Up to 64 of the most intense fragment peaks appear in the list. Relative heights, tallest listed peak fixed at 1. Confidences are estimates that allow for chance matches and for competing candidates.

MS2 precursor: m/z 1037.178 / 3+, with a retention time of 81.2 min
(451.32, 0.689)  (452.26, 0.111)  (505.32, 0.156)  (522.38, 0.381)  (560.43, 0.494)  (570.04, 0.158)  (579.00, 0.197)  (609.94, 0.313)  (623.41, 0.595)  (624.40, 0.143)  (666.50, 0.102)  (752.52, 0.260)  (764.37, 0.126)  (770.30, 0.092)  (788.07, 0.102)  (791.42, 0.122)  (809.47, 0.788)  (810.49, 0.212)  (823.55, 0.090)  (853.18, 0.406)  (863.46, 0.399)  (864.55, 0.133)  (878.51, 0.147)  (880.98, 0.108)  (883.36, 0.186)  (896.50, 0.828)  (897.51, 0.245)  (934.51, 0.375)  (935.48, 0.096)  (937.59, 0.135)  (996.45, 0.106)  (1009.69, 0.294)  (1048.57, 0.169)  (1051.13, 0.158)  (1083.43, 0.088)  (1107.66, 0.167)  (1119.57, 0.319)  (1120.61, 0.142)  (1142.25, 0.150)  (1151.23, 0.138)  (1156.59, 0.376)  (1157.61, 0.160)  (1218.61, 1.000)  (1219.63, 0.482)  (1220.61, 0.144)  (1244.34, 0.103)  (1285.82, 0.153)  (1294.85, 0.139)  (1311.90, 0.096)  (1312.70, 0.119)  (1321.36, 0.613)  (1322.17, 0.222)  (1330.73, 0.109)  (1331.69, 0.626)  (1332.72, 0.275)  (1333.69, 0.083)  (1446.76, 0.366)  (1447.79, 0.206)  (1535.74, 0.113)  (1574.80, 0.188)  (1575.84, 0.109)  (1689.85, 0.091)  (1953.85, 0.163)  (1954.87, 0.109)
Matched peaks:
b10 1218.61
y6 896.50
y5 809.47
y1 451.32
b11 1331.69
b24-H2O²⁺ 1321.36
y3 623.41
b9²⁺ 560.43
b10+i 1219.63
b6 863.46
y2 522.38
y8 1156.59
b7 934.51
b12 1446.76
b9 1119.57
b10²⁺ 609.94
y7 1009.69
b11+i 1332.72
y4 or b13²⁺ 752.52
y6+i 897.51
y5+i 810.49
b12+i 1447.79
y8²⁺ 579.00
b14 1574.80
b8 1048.57
b19²⁺ 1107.66
b17 1953.85
y8+i 1157.61
b18²⁺ 1051.13
b23-H2O²⁺ 1285.82
b20-H2O²⁺ 1142.25
y6-H2O 878.51
y3+i 624.40
b9+i 1120.61
b23²⁺ or y23-NH3²⁺ 1294.85
b20²⁺ 1151.23
y15-H2O²⁺ 937.59
b6+i 864.55
b5 764.37
y5-H2O 791.42
y11 1535.74
y1+i 452.26
b17+i 1954.87
b14+i 1575.84
y14-H2O²⁺ 880.98
y16²⁺ 996.45
b22²⁺ 1244.34
b14²⁺ 788.07
b11²⁺ 666.50
b7+i 935.48
b15 1689.85
y13-H2O²⁺ 823.55
Interpretation: [TMTpro]-AEGSDVANAVLDGADC[Trioxidation]IM[Oxidation]LSGETAK[TMTpro]
Confidence: good
Formula: C115[13C]14H215N29[15N]4O50S2
Calculated mass: 3108.5088 Da
Share of listed intensity explained: 88%
Cleavages seen: 17 of 24
From protein: Pyruvate kinase PKM (PKM, P14618)
Position in protein: 343-367
Taxon: Homo sapiens
Order not shown by the fragments: A1-D5, G13-A14, C16-I17, G21-E22

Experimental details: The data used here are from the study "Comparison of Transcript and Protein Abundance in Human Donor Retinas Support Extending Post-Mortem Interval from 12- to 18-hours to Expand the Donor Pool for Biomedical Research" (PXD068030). Organism(s): Homo sapiens. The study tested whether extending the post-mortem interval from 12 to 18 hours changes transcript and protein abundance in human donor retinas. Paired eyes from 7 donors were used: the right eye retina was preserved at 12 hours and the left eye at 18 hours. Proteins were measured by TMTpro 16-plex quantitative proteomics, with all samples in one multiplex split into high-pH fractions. Recorded for this sample: material: retina (macular punch inferior to fovea); mixed in multiplex: post-mortem interval 12 h and 18 h, 7 donors; fraction: high pH fraction 20% acetonitrile. Cleaved with trypsin. MS instrument: Orbitrap Eclipse | fragmentation: CID. Fragments were measured at unit resolution, so match them within 0.5 m/z.